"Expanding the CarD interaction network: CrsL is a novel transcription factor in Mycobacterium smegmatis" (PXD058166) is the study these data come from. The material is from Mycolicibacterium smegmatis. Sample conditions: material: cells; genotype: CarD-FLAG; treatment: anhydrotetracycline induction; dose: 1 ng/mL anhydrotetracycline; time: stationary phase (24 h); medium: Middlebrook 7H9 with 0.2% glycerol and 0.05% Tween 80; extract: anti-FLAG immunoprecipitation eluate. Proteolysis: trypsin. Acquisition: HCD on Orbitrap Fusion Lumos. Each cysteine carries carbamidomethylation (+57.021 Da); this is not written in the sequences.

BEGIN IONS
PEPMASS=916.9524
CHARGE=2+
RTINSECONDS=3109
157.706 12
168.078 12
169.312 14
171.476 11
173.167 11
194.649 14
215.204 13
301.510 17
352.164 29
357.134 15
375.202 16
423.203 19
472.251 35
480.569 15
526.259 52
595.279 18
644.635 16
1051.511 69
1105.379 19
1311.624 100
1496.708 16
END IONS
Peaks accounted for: 1311.624: y12+; 1051.511: y10+; 526.259: y10++; 472.251: y4+; 352.164: FGF internal; 423.203: FGFA internal
Match: VFGFAPYPGVNPDEPAR
Match confidence: 60%
Observed mass: 1831.890 Da